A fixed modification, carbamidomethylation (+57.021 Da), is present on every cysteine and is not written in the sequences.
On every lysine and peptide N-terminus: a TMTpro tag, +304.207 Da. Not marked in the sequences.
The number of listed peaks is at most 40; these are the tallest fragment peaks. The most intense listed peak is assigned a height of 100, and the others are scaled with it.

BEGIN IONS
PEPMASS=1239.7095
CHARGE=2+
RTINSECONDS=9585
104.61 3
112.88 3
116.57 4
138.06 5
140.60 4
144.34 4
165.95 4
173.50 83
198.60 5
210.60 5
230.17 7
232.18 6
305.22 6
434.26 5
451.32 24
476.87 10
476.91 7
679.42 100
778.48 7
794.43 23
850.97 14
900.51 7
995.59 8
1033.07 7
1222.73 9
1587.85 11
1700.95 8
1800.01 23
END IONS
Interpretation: EKENLSYDLVPMK (prob. 99%)
Molecular formula: C93[13C]21H187N19[15N]6O32S | Calculated mass: 2477.4021 Da | Precursor mass error: +0.9 ppm | Share of listed intensity explained: 59% | Bond coverage: 6 of 12 | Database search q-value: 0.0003 | Source protein: Heat shock protein 105 kDa (Hsph1, Q61699) | Position in protein: 83-95 | Species: Mus musculus | Measured neutral mass: 2477.404 Da | Order not shown by the fragments: K2-L5, S6-D8, P11-M12
Marked peaks:
| m/z | ion |
|---|---|
| 305.22 | tag ion |
| 434.26 | b(1) |
| 451.32 | y(1) |
| 679.42 | y(3) |
| 778.48 | y(4) |
| 794.43 | b(8)^2 |
| 850.97 | b(9)^2 |
| 900.51 | b(10)^2 |
| 1222.73 | b(5) |
| 1587.85 | b(8) |
| 1700.95 | b(9) |
| 1800.01 | b(10) |

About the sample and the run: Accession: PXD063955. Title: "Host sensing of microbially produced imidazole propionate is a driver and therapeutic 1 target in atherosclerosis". Organism: Mus musculus. The peptides result from digestion with trypsin. The measurements used Orbitrap Fusion as the mass spectrometer and HCD for fragmentation.